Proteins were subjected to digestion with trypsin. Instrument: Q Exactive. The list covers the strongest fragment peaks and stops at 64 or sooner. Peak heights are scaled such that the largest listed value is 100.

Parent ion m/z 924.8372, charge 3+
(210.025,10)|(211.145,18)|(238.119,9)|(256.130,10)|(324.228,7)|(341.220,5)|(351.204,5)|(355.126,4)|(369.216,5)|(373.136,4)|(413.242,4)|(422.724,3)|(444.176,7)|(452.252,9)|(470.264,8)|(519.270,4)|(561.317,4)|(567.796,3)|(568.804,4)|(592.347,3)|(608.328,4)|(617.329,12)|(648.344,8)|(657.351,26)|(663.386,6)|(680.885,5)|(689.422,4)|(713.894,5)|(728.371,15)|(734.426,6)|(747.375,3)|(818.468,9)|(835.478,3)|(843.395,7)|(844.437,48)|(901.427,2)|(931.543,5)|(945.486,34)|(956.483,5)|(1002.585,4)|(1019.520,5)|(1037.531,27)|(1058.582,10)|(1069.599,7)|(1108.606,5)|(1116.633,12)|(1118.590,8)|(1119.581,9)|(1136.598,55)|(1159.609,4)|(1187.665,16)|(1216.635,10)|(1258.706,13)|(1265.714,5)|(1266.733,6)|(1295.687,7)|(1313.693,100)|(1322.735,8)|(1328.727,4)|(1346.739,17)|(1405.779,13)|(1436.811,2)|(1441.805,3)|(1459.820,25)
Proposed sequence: ELIVHAATSDVPLLPGTITPGEIMAAR
P(correct): 99%
Formula: C123H206N32O38S
Error: +0.2 ppm
Bonds covered: 14 of 26
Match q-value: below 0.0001
Observed mass: 2771.490 Da
Order not fixed by the main ion series: E1-H5, S9-D10, T17-I18, P20-E22, I23-R27
Labelled peaks: y5 = 561.317 | y8 = 844.437 | y8^2+ = 422.724 | y9 = 945.486 | y11 = 1159.609 | y12 = 1216.635 | y13 = 1313.693 | y13^2+ = 657.351 | y14^2+ = 713.894 | b5 = 592.347 | b6 = 663.386 | b7 = 734.426 | b8 = 835.478 | b10 = 1037.531 | b10^2+ = 519.270 | b11 = 1136.598 | b11^2+ = 568.804 | b12^2+ = 617.329 | b13 = 1346.739 | b14 = 1459.820 | y13-H2O = 1295.687 | y13-H2O^2+ = 648.344 | b10-H2O = 1019.520 | b11-H2O = 1118.590 | b12-H2O^2+ = 608.328 | b13-H2O = 1328.727 | b14-H2O = 1441.805 | a11 = 1108.606 | int. PL = 211.145 | int. PGT-H2O = 238.119 | int. PGT = 256.130 | int. PLL = 324.228 | int. LPGT = 369.216 | int. TITP = 413.242 | int. PGTIT = 470.264